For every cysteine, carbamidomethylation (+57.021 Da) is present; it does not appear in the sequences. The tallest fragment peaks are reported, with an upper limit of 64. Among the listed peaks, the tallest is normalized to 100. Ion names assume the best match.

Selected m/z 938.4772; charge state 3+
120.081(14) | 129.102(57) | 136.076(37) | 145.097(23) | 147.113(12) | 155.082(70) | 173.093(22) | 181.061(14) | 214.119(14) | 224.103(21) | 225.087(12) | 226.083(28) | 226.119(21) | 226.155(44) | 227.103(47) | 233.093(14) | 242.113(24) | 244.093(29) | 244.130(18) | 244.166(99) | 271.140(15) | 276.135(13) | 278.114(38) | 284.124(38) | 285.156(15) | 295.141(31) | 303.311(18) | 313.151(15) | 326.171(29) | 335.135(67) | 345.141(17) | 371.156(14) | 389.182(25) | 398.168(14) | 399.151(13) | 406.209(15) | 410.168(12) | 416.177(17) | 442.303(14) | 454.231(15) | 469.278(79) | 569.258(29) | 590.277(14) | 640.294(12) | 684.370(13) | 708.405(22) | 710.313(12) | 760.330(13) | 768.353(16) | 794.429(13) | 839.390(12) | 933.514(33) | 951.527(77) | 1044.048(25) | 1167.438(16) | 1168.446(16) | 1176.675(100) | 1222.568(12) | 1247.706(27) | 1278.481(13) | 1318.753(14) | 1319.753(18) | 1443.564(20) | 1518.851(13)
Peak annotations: y1 +K = 147.113; y2 +P = 244.166; y5 +PGA = 469.278; y7 +SQ = 684.370; y10 +PGL = 951.527; y12 +PK = 1176.675; y13 +A = 1247.706; y14 +A = 1318.753; b2 +AT = 173.093; b4 +EN = 416.177; y1-18 = 129.102; y2-18 = 226.155; y10-18 = 933.514; b2-18 = 155.082; b3-18 = 284.124; b4-18 = 398.168; b4-17 = 399.151; b8-18 = 710.313; a2 = 145.097; internal PGS-18 = 224.103; internal PGA = 226.119; internal PGS = 242.113; internal AQA = 271.140; internal SQP-18 = 295.141; internal SQP = 313.151; internal PEV = 326.171; internal TEN = 345.141; internal PEVQ = 454.231; internal PEVQD = 569.258; internal PEVQDA = 640.294; y14 M+1 = 1319.753
Interpretation: ATENPGSAPEVQDAQAAPKPGLSQPGAPK - strong
Molecular formula: C120H193N35O43 | Monoisotopic mass: 2812.3992 Da | Precursor mass error: +3.8 ppm | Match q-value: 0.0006 | Protein: Ubiquitin carboxyl-terminal hydrolase 30 (Usp30, Q3UN04) | Residues: 370-398 | Species: Mus musculus | Precursor neutral mass: 2812.410 Da

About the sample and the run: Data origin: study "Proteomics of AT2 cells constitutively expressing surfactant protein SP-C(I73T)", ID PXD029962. Derived from Mus musculus. Sample details: strain: C57BL/6J; material: isolated lung alveolar type 2 cells; genotype: Sftpc I73T knock-in (I73T/CreERT). Proteins were subjected to digestion with trypsin. Measured on Q Exactive HF (HCD).